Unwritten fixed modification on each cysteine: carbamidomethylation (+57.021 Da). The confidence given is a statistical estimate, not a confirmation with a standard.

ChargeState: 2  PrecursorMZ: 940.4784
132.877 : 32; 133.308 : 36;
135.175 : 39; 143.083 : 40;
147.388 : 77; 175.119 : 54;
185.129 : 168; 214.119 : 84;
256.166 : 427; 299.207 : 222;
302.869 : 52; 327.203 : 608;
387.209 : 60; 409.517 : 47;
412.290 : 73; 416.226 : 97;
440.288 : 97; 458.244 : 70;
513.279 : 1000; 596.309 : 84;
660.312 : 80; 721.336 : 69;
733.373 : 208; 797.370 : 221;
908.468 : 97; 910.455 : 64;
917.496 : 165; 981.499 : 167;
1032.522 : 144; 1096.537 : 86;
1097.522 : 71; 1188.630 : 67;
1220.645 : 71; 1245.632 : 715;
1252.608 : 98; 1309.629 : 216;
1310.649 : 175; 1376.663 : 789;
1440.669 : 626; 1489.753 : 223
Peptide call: LAAAIMGGVDAIHM(+15.99)PPGSR
Probability correct: 99%
Could also be: none
Formula: C80H134N24O24S2
Measured neutral mass: 1878.942 Da
Peak identities: [(513.279, "y5"), (1245.632, "y13-CH4SO"), (1440.669, "y14"), (327.203, "b4"), (256.166, "b3"), (1489.753, "y15-CH4SO"), (299.207, "a4"), (797.370, "y7"), (1309.629, "y13"), (733.373, "y7-CH4SO"), (185.129, "b2"), (981.499, "y9"), (917.496, "y9-CH4SO"), (1032.522, "y10-CH4SO"), (1252.608, "y12"), (416.226, "y4"), (440.288, "b5"), (214.119, "internal-AAA"), (660.312, "y6"), (412.290, "a5"), (1220.645, "b13"), (910.455, "y8"), (387.209, "internal-AAIM"), (175.119, "y1"), (143.083, "internal-AA")]

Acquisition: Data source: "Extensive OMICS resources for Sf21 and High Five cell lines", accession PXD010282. The study covers Spodoptera frugiperda and Trichoplusia ni. Experimental condition: strain: High Five; material: cells; extract: tryptic peptides, high pH reversed-phase prefractionated; method: MaxQuant Andromeda peak list, HCD FTMS. Proteins were digested with trypsin. Where isotope peaks gave a fragment's charge, it was converted to its singly charged m/z.